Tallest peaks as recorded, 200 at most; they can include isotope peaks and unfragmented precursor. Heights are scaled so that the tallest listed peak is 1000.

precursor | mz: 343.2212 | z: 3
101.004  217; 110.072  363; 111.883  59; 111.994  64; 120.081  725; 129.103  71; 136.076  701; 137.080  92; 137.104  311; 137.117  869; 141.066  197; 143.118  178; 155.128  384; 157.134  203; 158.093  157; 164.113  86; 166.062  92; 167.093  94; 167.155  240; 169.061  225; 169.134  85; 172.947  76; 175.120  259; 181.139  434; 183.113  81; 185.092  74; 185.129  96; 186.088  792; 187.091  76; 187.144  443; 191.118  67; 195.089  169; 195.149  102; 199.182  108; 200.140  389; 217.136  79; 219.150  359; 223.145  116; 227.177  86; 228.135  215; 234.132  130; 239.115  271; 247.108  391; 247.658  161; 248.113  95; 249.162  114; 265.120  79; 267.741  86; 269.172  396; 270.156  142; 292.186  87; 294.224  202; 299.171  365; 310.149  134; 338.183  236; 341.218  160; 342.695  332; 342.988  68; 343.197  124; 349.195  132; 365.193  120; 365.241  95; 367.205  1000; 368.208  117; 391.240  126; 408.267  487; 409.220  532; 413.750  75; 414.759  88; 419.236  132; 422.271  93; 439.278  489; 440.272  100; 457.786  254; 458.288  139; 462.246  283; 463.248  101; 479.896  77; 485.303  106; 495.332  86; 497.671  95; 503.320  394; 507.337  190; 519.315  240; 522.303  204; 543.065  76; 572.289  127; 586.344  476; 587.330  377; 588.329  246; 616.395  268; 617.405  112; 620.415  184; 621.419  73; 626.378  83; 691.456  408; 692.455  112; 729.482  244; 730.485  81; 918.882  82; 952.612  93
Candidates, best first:
1. IANLLK(+8)PDK(+8) (0.99)
PTMs: a heavy SILAC label on K6 and a heavy SILAC label on K9; Precursor error: +0.9 ppm; Share of listed intensity explained: 25%; Bond coverage: 8 of 8; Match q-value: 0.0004; From protein: Retinol-binding protein 1 (RBP1, P09455); Location: 33-41; Observed mass: 1026.642 Da; Order not fixed by the main ion series: none
Fragment annotation:
| m/z | ion |
|---|---|
| 137.117 | y1-18 |
| 155.128 | y1 |
| 157.134 | a2 |
| 185.129 | b2 |
| 270.156 | y2 |
| 299.171 | b3 |
| 341.218 | NLL internal |
| 349.195 | y3-18 |
| 365.241 | y6^2 |
| 367.205 | y3 |
| 368.208 | y3 13C |
| 413.750 | y7-17^2 |
| 422.271 | y7^2 |
| 457.786 | y8^2 |
| 458.288 | y8^2 13C |
| 485.303 | y4-18 |
| 503.320 | y4 |
| 507.337 | b5-18 |
| 616.395 | y5 |
| 729.482 | y6 |
| 730.485 | y6 13C |

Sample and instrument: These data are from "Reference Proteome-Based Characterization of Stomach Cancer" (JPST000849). Taxon: Homo sapiens. Recorded for this sample: strain: SNU-1; material: cells; health: stomach cancer; fraction: fraction 7. Digestion protease: trypsin. Instrument: Q Exactive; fragmentation: HCD.